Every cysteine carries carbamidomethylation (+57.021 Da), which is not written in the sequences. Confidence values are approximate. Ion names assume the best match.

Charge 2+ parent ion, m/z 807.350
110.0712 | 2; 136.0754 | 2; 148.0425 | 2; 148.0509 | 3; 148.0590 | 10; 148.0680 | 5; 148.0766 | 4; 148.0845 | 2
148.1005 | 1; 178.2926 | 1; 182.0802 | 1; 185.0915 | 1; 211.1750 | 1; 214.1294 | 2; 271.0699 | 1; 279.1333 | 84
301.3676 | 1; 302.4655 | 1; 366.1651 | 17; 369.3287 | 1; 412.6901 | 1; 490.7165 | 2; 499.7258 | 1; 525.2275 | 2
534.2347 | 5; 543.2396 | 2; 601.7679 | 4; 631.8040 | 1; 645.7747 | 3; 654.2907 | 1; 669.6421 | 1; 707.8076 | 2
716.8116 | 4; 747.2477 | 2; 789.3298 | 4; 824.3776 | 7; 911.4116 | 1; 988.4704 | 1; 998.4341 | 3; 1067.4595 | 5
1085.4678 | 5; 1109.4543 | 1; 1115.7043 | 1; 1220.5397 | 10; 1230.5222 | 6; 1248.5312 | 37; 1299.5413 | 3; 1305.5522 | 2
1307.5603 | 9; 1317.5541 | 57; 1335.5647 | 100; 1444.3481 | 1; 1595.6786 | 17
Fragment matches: 110.07 imm(H), 136.08 imm(Y), 182.08 y1, 185.09 internal SP, 214.13 b2, 279.13 y2, 366.17 y3, 412.69 b9^2+, 490.72 b11-18^2+, 499.73 b11^2+, 534.23 b12-18^2+, 543.24 b12^2+, 707.81 b15-18^2+, 716.81 b15^2+, 824.38 b9, 911.41 b10, 998.43 b11, 1067.46 b12-18, 1085.47 b12, 1220.54 a13, 1230.52 b13-18, 1248.53 b13, 1317.55 b14-18, 1335.56 b14
Likeliest peptide: GRHGSGSGQSSSYSPY (confidence 0.99)
PTMs: none | Elemental formula: C66H96N22O26 | Monoisotopic mass: 1612.6866 Da | Matched intensity: 81% | Bonds covered: 8 of 15 | Protein: Hornerin (HRNR, Q86YZ3) | Protein's organism: Homo sapiens | Measured neutral mass: 1612.685 Da | Stretches of unproven order: G1-R2, H3-Q9

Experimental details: The sample comes from Mus musculus. Experimental condition: material: CD4+ effector T cells; extract: Strep-Tactin affinity purification of PD-1 complexes. Protein digestion was performed with trypsin. Instrument of acquisition: Orbitrap Fusion Lumos. Where isotope peaks gave a fragment's charge, it was converted to its singly charged m/z.